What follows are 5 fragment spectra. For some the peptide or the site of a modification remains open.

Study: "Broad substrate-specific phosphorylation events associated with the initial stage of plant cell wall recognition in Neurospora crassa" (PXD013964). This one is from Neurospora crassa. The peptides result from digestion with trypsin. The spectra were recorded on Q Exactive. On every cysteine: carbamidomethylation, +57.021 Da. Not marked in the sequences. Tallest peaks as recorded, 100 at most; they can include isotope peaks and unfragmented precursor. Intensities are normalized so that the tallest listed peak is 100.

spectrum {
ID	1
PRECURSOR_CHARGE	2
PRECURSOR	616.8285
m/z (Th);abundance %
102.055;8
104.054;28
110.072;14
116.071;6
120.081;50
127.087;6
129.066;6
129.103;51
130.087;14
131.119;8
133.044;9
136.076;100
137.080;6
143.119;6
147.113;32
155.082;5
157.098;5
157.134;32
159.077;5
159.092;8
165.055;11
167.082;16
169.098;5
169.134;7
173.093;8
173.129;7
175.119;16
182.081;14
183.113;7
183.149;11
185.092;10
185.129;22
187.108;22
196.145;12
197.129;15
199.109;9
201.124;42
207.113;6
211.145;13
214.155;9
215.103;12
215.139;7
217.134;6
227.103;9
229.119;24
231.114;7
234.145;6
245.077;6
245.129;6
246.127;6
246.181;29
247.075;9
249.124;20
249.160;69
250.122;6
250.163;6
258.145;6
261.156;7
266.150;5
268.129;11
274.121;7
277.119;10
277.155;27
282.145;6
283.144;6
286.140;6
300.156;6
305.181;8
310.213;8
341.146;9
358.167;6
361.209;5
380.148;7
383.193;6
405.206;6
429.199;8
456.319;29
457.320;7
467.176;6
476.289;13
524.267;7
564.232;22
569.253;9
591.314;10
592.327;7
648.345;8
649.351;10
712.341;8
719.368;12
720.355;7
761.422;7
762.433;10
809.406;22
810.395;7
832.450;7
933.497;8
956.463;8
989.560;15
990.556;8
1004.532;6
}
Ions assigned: 175.119 is y1 +R, 476.289 is y4 +SLT, 591.314 is y5 +D, 719.368 is y6 +Q, 832.450 is y7 +L, 933.497 is y8 +T, 1004.532 is y9 +A, 229.119 is b2 +DL, 300.156 is b3 +A, 282.145 is b3-H2O, 383.193 is b4-H2O, 201.124 is a2
First choice: DLATLQDSLTR (probable)
Modified residues: none
Formula: C51H89N15O20
Stretches of unproven order: D1-L2, S8-T10

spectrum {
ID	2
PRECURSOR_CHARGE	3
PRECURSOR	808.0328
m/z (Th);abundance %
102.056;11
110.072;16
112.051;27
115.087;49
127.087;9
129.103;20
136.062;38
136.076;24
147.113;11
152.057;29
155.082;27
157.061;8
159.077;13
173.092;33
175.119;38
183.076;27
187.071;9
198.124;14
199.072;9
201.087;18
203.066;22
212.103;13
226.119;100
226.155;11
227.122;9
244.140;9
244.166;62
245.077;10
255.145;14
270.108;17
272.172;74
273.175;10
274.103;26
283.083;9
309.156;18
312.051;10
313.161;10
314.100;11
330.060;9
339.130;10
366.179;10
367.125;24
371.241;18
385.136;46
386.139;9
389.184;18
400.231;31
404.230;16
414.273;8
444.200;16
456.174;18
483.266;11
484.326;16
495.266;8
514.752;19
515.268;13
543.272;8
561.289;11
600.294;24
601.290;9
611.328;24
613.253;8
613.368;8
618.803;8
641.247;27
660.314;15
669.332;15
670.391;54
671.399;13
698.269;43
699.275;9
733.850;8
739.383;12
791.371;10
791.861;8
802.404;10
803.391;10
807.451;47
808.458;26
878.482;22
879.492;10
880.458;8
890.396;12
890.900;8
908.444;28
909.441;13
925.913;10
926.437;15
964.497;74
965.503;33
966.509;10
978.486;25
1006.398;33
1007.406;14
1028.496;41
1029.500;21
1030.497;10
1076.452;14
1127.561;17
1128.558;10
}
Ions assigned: 175.119 is y1 +R, 400.231 is y3 +PQ, 803.391 is y6 +QQM(+15.99), 1028.496 is y8 +PQ, 514.752 is y8^2, 660.314 is y10^2 +QY, 244.140 is b2 +RS, 641.247 is b5 +S(+79.97)MV, 698.269 is b6 +G, 483.266 is y4-CH4SO, 611.328 is y5-CH4SO, 739.383 is y6-CH4SO, 964.497 is y8-CH4SO, 1127.561 is y9-CH4SO, 313.161 is b3-H3PO4, 444.200 is b4-H3PO4, 543.272 is b5-H3PO4, 600.294 is b6-H3PO4, 908.444 is b9-H3PO4, 613.253 is a5, 309.156 is int. PPN, 366.179 is int. GPPN, 389.184 is int. PQY, 136.076 is immonium Y, 699.275 is b6 isotope, 909.441 is b9-H3PO4 isotope, 965.503 is y8-CH4SO isotope, 966.509 is y8-CH4SO 2nd isotope, 1029.500 is y8 isotope, 1030.497 is y8 2nd isotope, 1128.558 is y9-CH4SO isotope
First choice: RSS(+79.97)MVGPPNPQYPQQQM(+15.99)PQR (likely); else RS(+79.97)SMVGPPNPQYPQQQM(+15.99)PQR (unlikely)
From protein: Vacuolar protein sorting-associated protein 27 (vps27, Q7RZJ2)
Organism: Neurospora crassa

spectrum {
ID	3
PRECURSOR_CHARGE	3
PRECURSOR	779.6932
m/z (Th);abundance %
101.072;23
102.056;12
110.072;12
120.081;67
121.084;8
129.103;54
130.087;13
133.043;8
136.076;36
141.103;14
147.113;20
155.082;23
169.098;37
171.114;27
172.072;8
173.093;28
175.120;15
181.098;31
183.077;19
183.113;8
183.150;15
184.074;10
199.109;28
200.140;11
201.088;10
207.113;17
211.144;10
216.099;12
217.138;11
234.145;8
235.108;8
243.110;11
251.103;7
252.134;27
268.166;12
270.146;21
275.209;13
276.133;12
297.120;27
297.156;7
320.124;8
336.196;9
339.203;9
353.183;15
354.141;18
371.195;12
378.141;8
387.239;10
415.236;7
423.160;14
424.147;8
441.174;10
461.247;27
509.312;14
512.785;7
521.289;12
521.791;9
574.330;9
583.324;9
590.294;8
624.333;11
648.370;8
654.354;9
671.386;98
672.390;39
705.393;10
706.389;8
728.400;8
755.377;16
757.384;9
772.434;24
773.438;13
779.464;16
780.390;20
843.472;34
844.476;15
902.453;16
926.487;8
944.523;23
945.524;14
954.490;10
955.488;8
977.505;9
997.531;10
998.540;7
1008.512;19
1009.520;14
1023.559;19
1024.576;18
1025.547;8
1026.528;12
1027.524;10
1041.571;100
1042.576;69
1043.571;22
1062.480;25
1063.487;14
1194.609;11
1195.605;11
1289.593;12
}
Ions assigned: 147.113 is y1 +K, 275.209 is y2 +K, 509.312 is y4 +AY, 624.333 is y5 +D, 755.377 is y6 +M, 902.453 is y7 +F, 1062.480 is y8 +C, 1289.593 is y10 +NI, 201.088 is b2 +EA, 129.103 is y1-H2O, 130.087 is y1-NH3, 183.077 is b2-H2O, 297.120 is b3-H2O, 354.141 is b4-H2O, 441.174 is b5-H2O, 102.056 is a1, 173.093 is a2, 243.110 is int. ANG, 101.072 is immonium Q, 120.081 is immonium F, 133.043 is immonium C(cam), 136.076 is immonium Y, 121.084 is immonium F isotope, 1063.487 is y8 isotope
First choice: EANGSQVSFQNICFMDAYKK (confident)
Modified residues: only the fixed ones
Formula: C101H153N27O33S2
From protein: Peptidase S59 domain-containing protein (NCU04784, Q7S6Q1)
Organism: Neurospora crassa
Stretches of unproven order: E1-A2, N3-Q10, N11-I12, A17-Y18

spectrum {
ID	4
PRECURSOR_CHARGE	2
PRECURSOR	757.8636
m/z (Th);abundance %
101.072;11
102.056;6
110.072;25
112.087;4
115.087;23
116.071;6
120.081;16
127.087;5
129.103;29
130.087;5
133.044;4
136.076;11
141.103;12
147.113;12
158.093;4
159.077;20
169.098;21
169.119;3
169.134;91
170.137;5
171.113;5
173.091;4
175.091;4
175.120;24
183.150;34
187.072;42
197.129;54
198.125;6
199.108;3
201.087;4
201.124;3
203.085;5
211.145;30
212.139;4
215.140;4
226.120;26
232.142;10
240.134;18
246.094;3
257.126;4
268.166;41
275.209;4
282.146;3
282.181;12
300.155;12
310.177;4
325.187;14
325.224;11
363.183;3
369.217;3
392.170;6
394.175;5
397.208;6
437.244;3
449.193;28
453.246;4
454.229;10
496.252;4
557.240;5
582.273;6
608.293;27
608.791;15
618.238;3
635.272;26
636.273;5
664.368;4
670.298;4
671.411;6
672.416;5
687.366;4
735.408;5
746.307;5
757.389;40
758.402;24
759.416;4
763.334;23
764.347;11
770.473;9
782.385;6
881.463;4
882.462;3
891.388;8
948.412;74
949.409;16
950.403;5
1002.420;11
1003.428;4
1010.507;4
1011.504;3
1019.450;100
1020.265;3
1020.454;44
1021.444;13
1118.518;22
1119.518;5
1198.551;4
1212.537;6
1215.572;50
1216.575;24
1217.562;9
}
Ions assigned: 175.120 is y1 +R, 232.142 is y2 +G, 392.170 is y3 +C, 449.193 is y4 +G, 635.272 is y5 +W, 763.334 is y6 +Q, 891.388 is y7 +Q, 948.412 is y8 +G, 1019.450 is y9 +A, 1118.518 is y10 +V, 1215.572 is y11 +P, 608.293 is y11^2, 187.072 is b2 +GE, 300.155 is b3 +L, 397.208 is b4 +P, 158.093 is y1-NH3, 618.238 is y5-NH3, 746.307 is y6-NH3, 1002.420 is y9-NH3, 1198.551 is y11-NH3, 282.146 is b3-H2O, 159.077 is a2, 369.217 is a4, 169.134 is int. PV-CO, 171.113 is int. VA, 183.150 is int. LP-CO, 197.129 is int. PV, 211.145 is int. LP, 257.126 is int. QQ, 268.166 is int. PVA, 325.187 is int. PVAG, 453.246 is int. PVAGQ, 101.072 is immonium Q, 102.056 is immonium E, 112.087 is immonium R-NH3, 133.044 is immonium C(cam), 170.137 is int. PV-CO isotope, 608.791 is y11^2 isotope, 636.273 is y5 isotope, 949.409 is y8 isotope, 1003.428 is y9-NH3 isotope, 1020.454 is y9 isotope, 1119.518 is y10 isotope, 1216.575 is y11 isotope
First choice: GELPVAGQQWGCGR (confident)
Modified residues: only the fixed ones
Formula: C64H99N21O20S
From protein: C2H2 type zinc finger domain-containing protein (NCU07952, Q7S932)
Organism: Neurospora crassa
Stretches of unproven order: G1-E2

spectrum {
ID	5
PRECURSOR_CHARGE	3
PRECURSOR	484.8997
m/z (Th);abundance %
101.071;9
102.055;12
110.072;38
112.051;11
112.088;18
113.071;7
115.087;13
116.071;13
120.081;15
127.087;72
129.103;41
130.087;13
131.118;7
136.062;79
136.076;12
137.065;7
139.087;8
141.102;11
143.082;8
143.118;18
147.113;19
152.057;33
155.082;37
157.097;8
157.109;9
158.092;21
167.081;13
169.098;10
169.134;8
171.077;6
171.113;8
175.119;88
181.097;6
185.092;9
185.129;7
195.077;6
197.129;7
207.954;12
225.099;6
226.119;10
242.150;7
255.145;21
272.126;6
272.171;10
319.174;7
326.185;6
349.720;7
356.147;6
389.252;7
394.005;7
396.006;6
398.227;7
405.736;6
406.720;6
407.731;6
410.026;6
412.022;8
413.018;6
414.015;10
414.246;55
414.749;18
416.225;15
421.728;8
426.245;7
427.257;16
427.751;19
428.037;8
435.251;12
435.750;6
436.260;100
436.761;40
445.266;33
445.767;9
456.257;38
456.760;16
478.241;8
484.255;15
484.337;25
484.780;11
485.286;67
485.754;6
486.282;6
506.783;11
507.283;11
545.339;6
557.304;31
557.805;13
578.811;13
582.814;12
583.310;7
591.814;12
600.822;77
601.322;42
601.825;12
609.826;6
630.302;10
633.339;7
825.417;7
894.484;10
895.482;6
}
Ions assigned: 175.119 is y1 +R, 389.252 is y3 +TL, 155.082 is b2 +GP, 157.109 is y1-H2O, 158.092 is y1-NH3, 407.731 is y7-H3PO4^2, 456.257 is y8-H3PO4^2, 506.783 is y9-H3PO4^2, 557.304 is y10-H3PO4^2, 600.822 is y11-H3PO4^2, 127.087 is a2, 102.055 is immonium E, 112.088 is immonium R-NH3, 456.760 is y8-H3PO4^2 isotope, 507.283 is y9-H3PO4^2 isotope, 557.805 is y10-H3PO4^2 isotope, 601.322 is y11-H3PO4^2 isotope, 601.825 is y11-H3PO4^2 2nd isotope
First choice: GPSTTPS(+79.97)RAETLR (probable)
Modified residues: phosphorylation on S7
Formula: C56H98N19O24P
From protein: AMI1 protein (eat-3, Q7SDY4)
Organism: Neurospora crassa
Stretches of unproven order: G1-P2, S3-E10, T11-L12